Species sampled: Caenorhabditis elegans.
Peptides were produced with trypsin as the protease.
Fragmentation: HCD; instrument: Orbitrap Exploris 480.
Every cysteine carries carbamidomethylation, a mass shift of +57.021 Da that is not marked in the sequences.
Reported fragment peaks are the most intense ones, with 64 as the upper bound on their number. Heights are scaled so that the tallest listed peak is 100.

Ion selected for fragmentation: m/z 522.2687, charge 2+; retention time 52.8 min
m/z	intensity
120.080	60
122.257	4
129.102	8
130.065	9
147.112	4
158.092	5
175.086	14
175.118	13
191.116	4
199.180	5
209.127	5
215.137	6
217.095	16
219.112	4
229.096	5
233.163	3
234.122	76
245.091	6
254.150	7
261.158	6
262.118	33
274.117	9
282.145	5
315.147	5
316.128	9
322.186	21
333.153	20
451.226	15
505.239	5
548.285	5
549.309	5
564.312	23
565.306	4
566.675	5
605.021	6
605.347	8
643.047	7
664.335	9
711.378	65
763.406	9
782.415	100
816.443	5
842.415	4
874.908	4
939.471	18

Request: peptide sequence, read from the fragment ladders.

The precursor, m/z 522.2687 with charge state 2+, has neutral mass 1042.523 Da.

y series, read from the C-terminus, starting from water plus a proton (19.018):
y1 175.118: +156.100 = R
y2 322.186: +147.068 = F
y3 451.226: +129.040 = E
y4 564.312: +113.086 = L/I
y5 711.378: +147.066 = F
y6 782.415: +71.037 = A
Gap between the last y ion and the whole peptide (MH+): 261.12 = a gap that fits F + N (order open)

Start at 1.007 (a proton) and follow the b series from the N-terminus:
b2 262.118: +261.111 = a gap that fits F + N (order open)
b3 333.153: +71.035 = A

Partial sequence: [gap 261.111]AFLEFR. Each L may be isoleucine.

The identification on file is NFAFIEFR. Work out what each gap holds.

NF accounts for the 261.111 gap (calc. 261.111).
Peptide mass: 1042.524 Da (calculated).

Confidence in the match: 99%
Identified fragments: 120.080 (imm. F), 158.092 (y1-NH3), 175.118 (y1), 191.116 (FA-CO internal), 219.112 (FA internal), 233.163 (FI-CO internal), 234.122 (a2), 245.091 (b2-NH3), 261.158 (FI internal), 262.118 (b2), 315.147 (b3-H2O), 316.128 (b3-NH3), 322.186 (y2), 333.153 (b3), 451.226 (y3), 564.312 (y4), 711.378 (y5), 782.415 (y6)